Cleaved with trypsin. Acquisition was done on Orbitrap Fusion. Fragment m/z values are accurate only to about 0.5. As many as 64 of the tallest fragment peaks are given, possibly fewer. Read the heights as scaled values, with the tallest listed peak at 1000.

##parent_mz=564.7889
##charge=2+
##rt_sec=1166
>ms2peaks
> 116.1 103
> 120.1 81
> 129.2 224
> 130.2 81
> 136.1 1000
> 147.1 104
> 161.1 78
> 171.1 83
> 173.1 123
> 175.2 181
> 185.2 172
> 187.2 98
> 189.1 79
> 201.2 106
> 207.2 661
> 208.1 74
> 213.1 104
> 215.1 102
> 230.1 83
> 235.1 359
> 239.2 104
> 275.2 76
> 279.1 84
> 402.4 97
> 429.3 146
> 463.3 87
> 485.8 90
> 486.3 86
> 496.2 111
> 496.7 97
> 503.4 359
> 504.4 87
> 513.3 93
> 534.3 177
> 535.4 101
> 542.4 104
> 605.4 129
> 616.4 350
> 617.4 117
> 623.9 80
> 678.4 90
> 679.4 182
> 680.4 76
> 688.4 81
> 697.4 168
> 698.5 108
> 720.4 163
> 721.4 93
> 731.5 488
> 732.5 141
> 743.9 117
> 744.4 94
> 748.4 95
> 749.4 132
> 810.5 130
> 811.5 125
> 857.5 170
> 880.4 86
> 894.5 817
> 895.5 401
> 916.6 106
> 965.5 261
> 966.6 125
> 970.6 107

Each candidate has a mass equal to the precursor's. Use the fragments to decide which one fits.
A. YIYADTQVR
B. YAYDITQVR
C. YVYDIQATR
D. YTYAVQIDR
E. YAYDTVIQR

(B)
Matching the b and y ions to the spectrum gives 4 for A, 9 for B, 2 for C, 2 for D and 7 for E.

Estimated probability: 0.99
Annotated peaks: 175.2 (y1+); 207.2 (a2+); 235.1 (b2+); 402.4 (y3+); 486.3 (y4-NH3+); 503.4 (y4+); 504.4 (y4+ isotope); 513.3 (b4+); 616.4 (y5+); 617.4 (y5+ isotope); 731.5 (y6+); 732.5 (y6+ isotope); 894.5 (y7+); 895.5 (y7+ isotope); 965.5 (y8+); 966.6 (y8+ isotope)